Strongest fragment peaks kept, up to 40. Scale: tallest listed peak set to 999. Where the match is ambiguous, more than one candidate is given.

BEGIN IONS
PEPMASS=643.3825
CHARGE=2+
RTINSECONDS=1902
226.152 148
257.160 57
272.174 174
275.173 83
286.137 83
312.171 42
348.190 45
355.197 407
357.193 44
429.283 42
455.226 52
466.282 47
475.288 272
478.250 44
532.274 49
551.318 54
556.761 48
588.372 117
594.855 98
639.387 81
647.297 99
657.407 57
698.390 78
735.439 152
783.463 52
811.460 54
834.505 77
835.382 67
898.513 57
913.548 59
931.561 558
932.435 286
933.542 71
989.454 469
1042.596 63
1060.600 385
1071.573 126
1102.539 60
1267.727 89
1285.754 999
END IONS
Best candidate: PKEPVFISIQK
Assignment confidence: 99%
Mods: none
Molecular formula: C61H100N14O16
Calculated mass: 1284.7442 Da
Error: +4.9 ppm
Cleavages seen: 9 of 10
Residues whose order the peaks leave open: Q10-K11
Peak identities:
- b2, 226.15
- y2-H2O, 257.16
- y2, 275.17
- internal FIS, 348.19
- b3, 355.20
- y8++, 466.28
- y4, 475.29
- b5, 551.32
- y5, 588.37
- y10++, 594.86
- b6, 698.39
- y6, 735.44
- b7, 811.46
- y7, 834.51
- b8, 898.51
- y8-H2O, 913.55
- y8, 931.56
- y9-H2O, 1042.60
- y9, 1060.60
- prec, 1285.75

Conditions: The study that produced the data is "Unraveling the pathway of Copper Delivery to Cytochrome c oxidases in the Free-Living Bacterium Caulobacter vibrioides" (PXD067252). Sample organism: Caulobacter vibrioides NA1000. Experimental condition: strain: NA1000; material: whole cells. Digested with trypsin. MS instrument: timsTOF Pro.